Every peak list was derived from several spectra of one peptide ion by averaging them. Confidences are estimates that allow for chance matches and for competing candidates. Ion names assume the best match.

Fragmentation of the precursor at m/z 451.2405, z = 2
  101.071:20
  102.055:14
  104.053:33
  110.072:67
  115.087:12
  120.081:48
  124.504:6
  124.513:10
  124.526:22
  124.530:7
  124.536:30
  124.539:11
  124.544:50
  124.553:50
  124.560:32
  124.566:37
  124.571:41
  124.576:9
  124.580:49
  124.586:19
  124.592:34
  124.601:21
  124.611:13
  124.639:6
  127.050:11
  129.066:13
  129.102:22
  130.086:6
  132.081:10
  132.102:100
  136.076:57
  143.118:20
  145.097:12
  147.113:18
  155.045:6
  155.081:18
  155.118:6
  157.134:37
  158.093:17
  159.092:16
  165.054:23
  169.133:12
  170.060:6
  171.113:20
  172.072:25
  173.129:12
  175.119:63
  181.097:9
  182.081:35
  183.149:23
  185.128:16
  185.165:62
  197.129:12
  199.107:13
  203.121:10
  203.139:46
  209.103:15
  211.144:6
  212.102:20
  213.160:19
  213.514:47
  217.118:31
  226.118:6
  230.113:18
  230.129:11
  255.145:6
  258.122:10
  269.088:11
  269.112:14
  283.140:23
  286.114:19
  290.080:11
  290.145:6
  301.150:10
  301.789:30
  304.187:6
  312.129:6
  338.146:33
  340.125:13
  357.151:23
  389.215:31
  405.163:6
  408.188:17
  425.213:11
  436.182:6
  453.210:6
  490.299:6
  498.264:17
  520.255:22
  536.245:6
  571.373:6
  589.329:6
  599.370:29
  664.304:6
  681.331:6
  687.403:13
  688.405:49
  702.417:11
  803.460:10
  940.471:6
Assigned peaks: 132.10 y1 +L; 203.14 y2 +A; 304.19 y3 +T; 172.07 b2 +GN; 286.11 b3 +N; 357.15 b4 +A; 185.13 y2-H2O; 155.05 b2-NH3; 269.09 b3-NH3; 340.13 b4-NH3; 453.21 b5-NH3; 681.33 b8-H2O; 258.12 a3
Suggested sequence: GNNALGATAL - fairly high, 90%
Mods: none; Monoisotopic mass: 900.4665 Da; Intensity explained: 14%; Protein match: Phosphoribosylformylglycinamidine synthase (purL, P15254); Residues: 834-843; Residues whose order the peaks leave open: G1-N2, L5-A7

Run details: The sample was taken from Escherichia coli. Fragmentation was carried out by HCD.